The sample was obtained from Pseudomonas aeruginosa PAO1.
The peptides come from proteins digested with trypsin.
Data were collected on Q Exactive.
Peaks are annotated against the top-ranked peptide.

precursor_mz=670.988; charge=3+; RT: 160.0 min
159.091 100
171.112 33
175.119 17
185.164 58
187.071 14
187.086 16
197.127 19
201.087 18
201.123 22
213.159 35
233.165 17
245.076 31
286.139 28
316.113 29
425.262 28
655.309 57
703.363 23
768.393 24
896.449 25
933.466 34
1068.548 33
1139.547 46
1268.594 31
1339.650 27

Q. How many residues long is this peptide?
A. Length: 18 residues.

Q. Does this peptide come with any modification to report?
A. No modifications to list.

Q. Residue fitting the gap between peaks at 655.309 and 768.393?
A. Difference 113.084, in line with leucine or isoleucine (L/I) (residue mass 113.084).

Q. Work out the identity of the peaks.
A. y1 at 175.12; y3 at 425.26; y5 at 655.31; y6 at 768.39; y7 at 896.45; y9 at 1068.55; y12 at 1339.65; b2 at 171.11; b3 at 286.14; AD internal at 187.07; EA internal at 201.09; DE internal at 245.08; ADE internal at 316.11; imm W at 159.09

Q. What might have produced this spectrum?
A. VADEAWAEAATQLDDHLR
Estimated confidence: firm

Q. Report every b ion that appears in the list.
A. b2 and b3.

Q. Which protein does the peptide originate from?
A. RNA helicase (PA3297, Q9HYU6), residues 979 to 996.

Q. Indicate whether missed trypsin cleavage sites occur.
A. Zero.

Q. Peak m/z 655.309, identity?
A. At m/z 655.309 the ion is y5, which denotes the last 5 residues (DDHLR), charge 1+.